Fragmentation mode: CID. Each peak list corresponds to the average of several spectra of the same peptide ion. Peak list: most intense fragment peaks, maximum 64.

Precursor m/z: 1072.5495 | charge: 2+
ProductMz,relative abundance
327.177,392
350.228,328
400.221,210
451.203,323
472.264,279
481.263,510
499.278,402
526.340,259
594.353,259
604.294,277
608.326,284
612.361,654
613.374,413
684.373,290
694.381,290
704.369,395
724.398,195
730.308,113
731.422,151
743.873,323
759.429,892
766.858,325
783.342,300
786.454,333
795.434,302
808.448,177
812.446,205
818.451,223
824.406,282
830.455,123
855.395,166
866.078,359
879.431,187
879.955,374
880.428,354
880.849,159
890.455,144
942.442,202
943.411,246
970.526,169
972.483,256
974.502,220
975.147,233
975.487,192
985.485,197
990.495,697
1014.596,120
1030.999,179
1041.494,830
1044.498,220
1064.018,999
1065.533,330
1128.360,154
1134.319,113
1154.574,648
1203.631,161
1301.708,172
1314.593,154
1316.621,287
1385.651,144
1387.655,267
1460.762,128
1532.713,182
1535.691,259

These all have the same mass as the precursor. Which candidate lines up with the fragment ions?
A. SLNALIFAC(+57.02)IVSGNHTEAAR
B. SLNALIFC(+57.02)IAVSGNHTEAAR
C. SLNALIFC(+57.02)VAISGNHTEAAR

A. Per candidate, the matched b and y ions number 17 for A, 13 for B and 12 for C.

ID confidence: high, 99%
Assigned peaks:
1064.02  parent-17^2
759.43  b7
1041.49  y10
990.50  b9
612.36  b6
1154.57  y11
481.26  b5-18
613.37  b6 13C
499.28  b5
879.96  y16^2
766.86  y14^2
594.35  b6-18
972.48  y18^2
812.45  b8-18
942.44  y9
985.49  b19^2
1532.71  y14
855.40  y8
1314.59  y12
1385.65  y13
1460.76  b14
830.46  b8